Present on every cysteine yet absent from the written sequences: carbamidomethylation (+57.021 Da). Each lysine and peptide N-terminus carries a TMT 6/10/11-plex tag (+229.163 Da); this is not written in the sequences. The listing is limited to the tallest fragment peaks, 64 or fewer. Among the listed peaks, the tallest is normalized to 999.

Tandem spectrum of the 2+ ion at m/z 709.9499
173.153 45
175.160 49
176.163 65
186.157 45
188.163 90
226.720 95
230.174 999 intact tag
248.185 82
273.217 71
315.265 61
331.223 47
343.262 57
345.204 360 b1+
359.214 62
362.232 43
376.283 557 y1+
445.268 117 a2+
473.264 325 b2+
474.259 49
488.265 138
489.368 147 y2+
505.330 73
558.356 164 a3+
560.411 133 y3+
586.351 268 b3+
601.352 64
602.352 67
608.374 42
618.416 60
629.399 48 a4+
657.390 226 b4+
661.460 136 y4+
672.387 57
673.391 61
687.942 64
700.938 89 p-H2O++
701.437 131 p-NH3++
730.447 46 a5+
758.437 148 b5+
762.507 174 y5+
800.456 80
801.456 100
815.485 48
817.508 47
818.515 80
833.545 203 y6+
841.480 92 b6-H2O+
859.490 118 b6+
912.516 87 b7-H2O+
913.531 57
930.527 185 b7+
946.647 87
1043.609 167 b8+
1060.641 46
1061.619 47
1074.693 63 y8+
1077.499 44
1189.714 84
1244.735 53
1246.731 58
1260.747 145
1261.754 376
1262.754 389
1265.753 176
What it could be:
#1 DQLATTAIK (almost certain, 99%)
Molecular formula: C57[13C]8H113N13[15N]2O19; Explained intensity: 59%; Cleavages seen: 8 of 8
Probably mixed in: EEIAQIEK (2+, m/z 709.43): 488.265 is b2+, 505.330 is y2+, 601.352 is b3+, 618.416 is y3+, 672.387 is b4+, 800.456 is b5+, 817.508 is y5+, 913.531 is b6+

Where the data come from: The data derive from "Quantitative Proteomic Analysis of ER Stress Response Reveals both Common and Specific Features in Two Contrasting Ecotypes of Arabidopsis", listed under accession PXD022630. The sample is from Arabidopsis thaliana. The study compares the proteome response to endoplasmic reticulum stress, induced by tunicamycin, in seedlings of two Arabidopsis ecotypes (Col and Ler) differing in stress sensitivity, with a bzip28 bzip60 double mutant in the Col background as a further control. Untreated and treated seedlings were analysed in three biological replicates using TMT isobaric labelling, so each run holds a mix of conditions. Experimental condition: material: whole seedlings. Proteolysis: trypsin. These are HCD spectra acquired on Q Exactive.